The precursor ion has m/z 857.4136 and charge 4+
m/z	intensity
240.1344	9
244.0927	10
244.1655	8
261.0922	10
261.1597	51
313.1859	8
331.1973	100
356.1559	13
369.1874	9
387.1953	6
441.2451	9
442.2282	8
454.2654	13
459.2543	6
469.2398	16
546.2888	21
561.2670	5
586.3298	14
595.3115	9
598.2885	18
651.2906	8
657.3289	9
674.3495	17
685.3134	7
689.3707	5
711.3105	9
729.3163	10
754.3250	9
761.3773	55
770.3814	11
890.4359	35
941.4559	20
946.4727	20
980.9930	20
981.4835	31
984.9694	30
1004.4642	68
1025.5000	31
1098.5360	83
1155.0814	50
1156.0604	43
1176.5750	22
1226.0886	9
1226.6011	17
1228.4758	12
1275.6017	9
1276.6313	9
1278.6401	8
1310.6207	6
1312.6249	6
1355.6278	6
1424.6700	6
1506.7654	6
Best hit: EMPGSNIESSPEVEERPAVLSALDQSQSQPSK
Conf.: fairly confident, 90%
Modified residues: none
Elemental formula: C142H232N40O56S
Monoisotopic mass: 3425.6257 Da
Bonds covered: 10 of 31
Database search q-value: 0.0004
Protein match: Serine/arginine repetitive matrix protein 2 (Srrm2, Q8BTI8)
Protein's organism: Mus musculus
Observed mass: 3425.625 Da
Ions assigned:
m/z 261.0922: b_2
m/z 313.1859: y_3-H2O
m/z 331.1973: y_3
m/z 356.1559: internal-PGSN
m/z 441.2451: y_4-H2O
m/z 442.2282: y_4-NH3
m/z 459.2543: y_4
m/z 469.2398: internal-PGSNI
m/z 546.2888: y_5
m/z 657.3289: y_6-NH3
m/z 674.3495: y_6
m/z 711.3105: b_7-H2O
m/z 729.3163: b_7
m/z 761.3773: y_7
m/z 1004.4642: y_9
m/z 1275.6017: y_12
m/z 1276.6313: y_24-NH3++
m/z 1506.7654: y_28++

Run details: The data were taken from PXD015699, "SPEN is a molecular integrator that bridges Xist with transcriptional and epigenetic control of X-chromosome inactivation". Species: Mus musculus. Sample details: material: nuclear extract; extract: GFP-trap immunoprecipitate. Proteolysis was carried out with trypsin. These are HCD spectra acquired on Q Exactive HF-X.